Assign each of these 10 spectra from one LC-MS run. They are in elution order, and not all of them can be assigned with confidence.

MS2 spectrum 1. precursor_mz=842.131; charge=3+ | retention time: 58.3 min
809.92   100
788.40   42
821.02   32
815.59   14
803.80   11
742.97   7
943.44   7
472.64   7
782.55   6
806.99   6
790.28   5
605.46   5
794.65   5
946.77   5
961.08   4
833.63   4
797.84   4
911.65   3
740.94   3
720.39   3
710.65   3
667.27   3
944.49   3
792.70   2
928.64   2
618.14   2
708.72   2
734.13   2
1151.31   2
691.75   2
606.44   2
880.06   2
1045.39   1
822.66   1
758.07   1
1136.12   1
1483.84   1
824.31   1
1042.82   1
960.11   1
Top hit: (+229.16)-ISSK(+229.16)S(+79.97)PGHM(+15.99)VILDQTK(+229.16)
Probability correct: 45%
Competing matches: (+229.16)-ISSK(+229.16)S(+79.97)P(+15.99)GHMVILDQTK(+229.16) (prob. 35%); (+229.16)-ISS(+79.97)K(+229.16)SPGHM(+15.99)VILDQTK(+229.16) (prob. 10%); (+229.16)-IS(+79.97)SK(+229.16)SPGHM(+15.99)VILDQTK(+229.16) (prob. 5%)
The fragments leave the site open.
Observed mass: 2523.371 Da
Peak labels (best match):
472.64 → b5-H3PO4++
605.46 → y3
606.44 → y3 13C
618.14 → b8-H3PO4++
667.27 → b8++
720.39 → y4
790.28 → b10++
797.84 → b11-H3PO4++
809.92 → parent-H3PO4+++
815.59 → y5-H2O
833.63 → y5
911.65 → b13-H3PO4++
928.64 → y6-H2O
946.77 → y6
1483.84 → y11

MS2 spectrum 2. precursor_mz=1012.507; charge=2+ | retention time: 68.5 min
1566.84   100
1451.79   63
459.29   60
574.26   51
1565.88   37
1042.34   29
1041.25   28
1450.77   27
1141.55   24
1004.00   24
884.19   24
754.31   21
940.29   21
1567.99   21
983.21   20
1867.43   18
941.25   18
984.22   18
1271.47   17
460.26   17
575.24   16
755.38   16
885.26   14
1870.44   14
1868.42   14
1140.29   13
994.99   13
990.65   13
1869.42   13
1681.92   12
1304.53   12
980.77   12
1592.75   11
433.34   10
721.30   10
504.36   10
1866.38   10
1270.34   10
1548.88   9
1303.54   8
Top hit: (+229.16)-NN(+0.98)DFYVTGESYAGK(+229.16)
Probability correct: 90%
Competing matches: (+229.16)-N(+0.98)NDFYVTGESYAGK(+229.16) (prob. 10%)
The fragments leave the site open.
Explained intensity: 46%
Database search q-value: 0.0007
Observed mass: 2022.999 Da
Peak labels (best match):
433.34 → y2
459.29 → b2
460.26 → b2 13C
504.36 → y3
574.26 → b3
575.24 → b3 13C
721.30 → b4
754.31 → y5
884.19 → b5
885.26 → b5 13C
940.29 → y7
983.21 → b6
1041.25 → y8
1141.55 → b8
1270.34 → b9
1303.54 → y10
1450.77 → y11
1565.88 → y12

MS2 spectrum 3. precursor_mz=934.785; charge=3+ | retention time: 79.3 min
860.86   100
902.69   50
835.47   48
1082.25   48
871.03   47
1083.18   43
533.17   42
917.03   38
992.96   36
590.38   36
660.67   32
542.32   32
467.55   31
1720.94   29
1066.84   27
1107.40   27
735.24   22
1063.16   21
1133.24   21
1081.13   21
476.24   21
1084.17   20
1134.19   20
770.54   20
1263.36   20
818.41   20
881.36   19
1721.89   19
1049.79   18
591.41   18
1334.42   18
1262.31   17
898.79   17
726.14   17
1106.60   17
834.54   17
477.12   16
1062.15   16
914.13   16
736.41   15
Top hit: (+229.16)-LQQHQ(+0.98)SMPGTMAEAEDLDGGTLSR
Probability correct: 50%
Competing matches: (+229.16)-LQQ(+0.98)HQSMPGTMAEAEDLDGGTLSR (prob. 15%); (+229.16)-LQ(+0.98)QHQSMPGTMAEAEDLDGGTLSR (prob. 10%)
The fragments leave the site open.
Observed mass: 2801.333 Da
Peak labels (best match):
467.55 → y9++ or b6-H2O++
476.24 → y4
533.17 → y5
542.32 → b7++
590.38 → y6
591.41 → y6 13C
735.24 → b11++ or y21+++
818.41 → y8
835.47 → b13++
860.86 → y17++
871.03 → b14++
917.03 → y18-H2O++
992.96 → b16++
1049.79 → b17++
1062.15 → y10
1107.40 → b18++
1133.24 → y11
1262.31 → y12 or b22-H2O++

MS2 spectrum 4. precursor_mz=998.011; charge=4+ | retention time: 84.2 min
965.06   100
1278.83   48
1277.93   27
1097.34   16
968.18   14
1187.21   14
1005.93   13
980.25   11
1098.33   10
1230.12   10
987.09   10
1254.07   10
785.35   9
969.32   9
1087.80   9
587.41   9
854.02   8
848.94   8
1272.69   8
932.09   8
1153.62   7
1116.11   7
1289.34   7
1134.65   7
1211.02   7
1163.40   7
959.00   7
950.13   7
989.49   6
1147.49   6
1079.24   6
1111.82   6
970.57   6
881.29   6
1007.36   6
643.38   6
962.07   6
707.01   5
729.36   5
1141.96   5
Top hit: (+229.16)-AEAAAAAMATPARPGEAEDAAERPLQDEPAAAAGPGK(+229.16) at M+1
Probability correct: 40%
Observed mass: 3988.015 Da (M+1 peak)
Peak labels:
587.41 → y4
729.36 → y6
785.35 → b7
968.18 → y9
980.25 → y18-H2O++
987.09 → b9
989.49 → y18++
1005.93 → b19++
1097.34 → y10
1098.33 → y10 13C
1230.12 → y36+++

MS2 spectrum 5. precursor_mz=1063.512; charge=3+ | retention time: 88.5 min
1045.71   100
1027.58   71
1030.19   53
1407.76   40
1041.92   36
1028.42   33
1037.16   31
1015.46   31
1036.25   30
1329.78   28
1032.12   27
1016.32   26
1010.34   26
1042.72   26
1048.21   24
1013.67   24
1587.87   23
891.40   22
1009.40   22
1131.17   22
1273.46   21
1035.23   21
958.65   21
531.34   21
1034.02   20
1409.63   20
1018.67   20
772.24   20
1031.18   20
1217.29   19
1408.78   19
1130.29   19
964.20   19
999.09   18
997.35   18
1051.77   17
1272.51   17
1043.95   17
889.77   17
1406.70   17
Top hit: (+229.16)-TAELQQDDAAGAADGHGSSC(+57.02)QMLLNQLR at M+2
Probability correct: 70%
Competing matches: (+229.16)-TAELQQ(+0.98)DDAAGAADGHGSSC(+57.02)QMLLNQLR at M+1 (prob. 5%)
A deamidated peptide is hard to tell from a heavier isotope of the unmodified one.
Observed mass: 3187.514 Da (M+2 peak)
Peak labels (best match):
531.34 → b3
772.24 → b5 or y13++
891.40 → b16++
1015.46 → y8 or b7
1329.78 → b11
1406.70 → y12

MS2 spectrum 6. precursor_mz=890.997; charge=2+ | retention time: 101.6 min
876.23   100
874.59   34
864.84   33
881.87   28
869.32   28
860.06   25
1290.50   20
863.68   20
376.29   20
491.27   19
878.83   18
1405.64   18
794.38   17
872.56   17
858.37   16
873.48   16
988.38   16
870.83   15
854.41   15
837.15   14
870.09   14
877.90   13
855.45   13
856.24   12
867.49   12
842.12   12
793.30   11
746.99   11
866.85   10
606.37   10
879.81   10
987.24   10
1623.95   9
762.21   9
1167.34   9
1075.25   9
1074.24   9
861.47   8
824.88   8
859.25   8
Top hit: (+229.16)-NAAQFLLSTN(+0.98)DK(+229.16)
Probability correct: 98%
Explained intensity: 21%
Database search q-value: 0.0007
Observed mass: 1779.979 Da
Peak labels:
376.29 → y1
491.27 → y2
606.37 → y3
794.38 → y5
874.59 → b6
881.87 → parent-H2O++
1405.64 → b11

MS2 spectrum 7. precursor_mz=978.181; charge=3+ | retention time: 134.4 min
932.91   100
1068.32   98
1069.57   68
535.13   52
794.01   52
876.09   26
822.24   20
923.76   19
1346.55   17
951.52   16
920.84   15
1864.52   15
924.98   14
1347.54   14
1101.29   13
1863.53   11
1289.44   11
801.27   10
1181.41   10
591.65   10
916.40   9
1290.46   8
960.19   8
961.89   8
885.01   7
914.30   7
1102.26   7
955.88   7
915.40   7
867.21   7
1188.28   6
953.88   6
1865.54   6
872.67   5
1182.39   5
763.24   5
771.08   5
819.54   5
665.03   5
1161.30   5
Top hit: (+229.16)-APFNQEGQSTGPPPLIPGLGQQGAQGR at M+1
Probability correct: 45%
Competing matches: (+229.16)-APFNQEGQSTGPPPLIPGLGQ(+0.98)QGAQGR (prob. 15%); (+229.16)-APFNQEGQSTGPPPLIPGLGQQGAQ(+0.98)GR (prob. 10%); (+229.16)-APFNQEGQSTGPPPLIPGLGQQ(+0.98)GAQGR (prob. 10%)
Observed mass: 2931.521 Da (M+1 peak)
Peak labels (best match):
535.13 → y11++
591.65 → y12++
771.08 → b13++
801.27 → y8
819.54 → b14++
822.24 → y17++
872.67 → y18++
876.09 → b15++
914.30 → y9
916.40 → b6 or y19++
923.76 → b16-H2O++ or b16-NH3++
932.91 → b16++
1068.32 → y11
1101.29 → b8
1102.26 → b8 13C
1181.41 → y12
1182.39 → y12 13C
1188.28 → b9
1289.44 → b10
1290.46 → b10 13C
1346.55 → b11
1347.54 → b11 13C
1863.53 → b16
1864.52 → b16 13C

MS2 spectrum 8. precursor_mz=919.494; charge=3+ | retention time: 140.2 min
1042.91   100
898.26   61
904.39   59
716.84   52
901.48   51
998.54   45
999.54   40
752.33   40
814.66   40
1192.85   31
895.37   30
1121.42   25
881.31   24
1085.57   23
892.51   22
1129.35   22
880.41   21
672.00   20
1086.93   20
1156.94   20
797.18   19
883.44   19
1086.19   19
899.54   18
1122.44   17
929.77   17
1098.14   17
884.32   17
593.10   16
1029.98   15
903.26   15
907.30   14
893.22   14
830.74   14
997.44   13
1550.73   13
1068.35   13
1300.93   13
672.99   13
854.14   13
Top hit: (+229.16)-DGPNALTPPPTTPEWIK(+229.16)FC(+57.02)R at M+1
Probability correct: 60%
Observed mass: 2755.460 Da (M+1 peak)
Peak labels:
880.41 → b7-H2O
881.31 → y12++ or b7-NH3
898.26 → b7
929.77 → y13++
1129.35 → y17++

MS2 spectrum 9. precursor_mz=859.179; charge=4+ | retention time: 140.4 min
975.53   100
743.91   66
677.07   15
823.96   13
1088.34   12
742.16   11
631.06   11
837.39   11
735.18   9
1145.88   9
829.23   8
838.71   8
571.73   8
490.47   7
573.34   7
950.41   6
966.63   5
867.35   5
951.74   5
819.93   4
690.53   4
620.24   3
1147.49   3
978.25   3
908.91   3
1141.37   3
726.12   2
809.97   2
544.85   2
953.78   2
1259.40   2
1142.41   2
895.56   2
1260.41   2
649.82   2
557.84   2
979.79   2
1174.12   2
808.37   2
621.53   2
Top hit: unassigned
Observed mass: 3432.687 Da

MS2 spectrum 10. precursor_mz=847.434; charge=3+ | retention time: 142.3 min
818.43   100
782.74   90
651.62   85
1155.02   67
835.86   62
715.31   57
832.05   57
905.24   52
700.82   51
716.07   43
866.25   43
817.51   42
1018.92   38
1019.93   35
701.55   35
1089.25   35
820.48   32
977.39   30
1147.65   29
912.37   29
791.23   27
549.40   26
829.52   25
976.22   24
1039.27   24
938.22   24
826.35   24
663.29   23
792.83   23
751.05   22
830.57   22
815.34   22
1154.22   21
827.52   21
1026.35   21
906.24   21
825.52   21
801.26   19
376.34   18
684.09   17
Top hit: (+229.16)-IQNVEVNAGQFATFQC(+57.02)SAIGR at M+1
Probability correct: 90%
Explained intensity: 27%
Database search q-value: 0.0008
Observed mass: 2539.280 Da (M+1 peak)
Peak labels:
549.40 → b8++
663.29 → y6
684.09 → b4 or y12-H2O++
715.31 → b11++
751.05 → b12++
791.23 → y7
801.26 → b13++
912.37 → b6
938.22 → y8
1018.92 → b16++
1026.35 → b7
1039.27 → y9
1155.02 → b19++

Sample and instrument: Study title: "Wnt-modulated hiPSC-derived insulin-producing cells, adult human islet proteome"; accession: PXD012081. The sample was taken from Homo sapiens. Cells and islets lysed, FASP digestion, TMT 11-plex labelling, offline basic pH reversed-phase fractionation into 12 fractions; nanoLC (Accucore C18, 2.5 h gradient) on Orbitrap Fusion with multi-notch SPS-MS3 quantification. The sample: run type: fraction series; material: hiPSC-derived pancreatic endocrine cells and adult pancreatic islets (mixed in TMT pool); extract: basic pH reversed-phase peptide fraction. Protein cleavage by trypsin. Spectra were recorded on Orbitrap Fusion using CID fragmentation. Fragment m/z values are accurate only to about 0.5.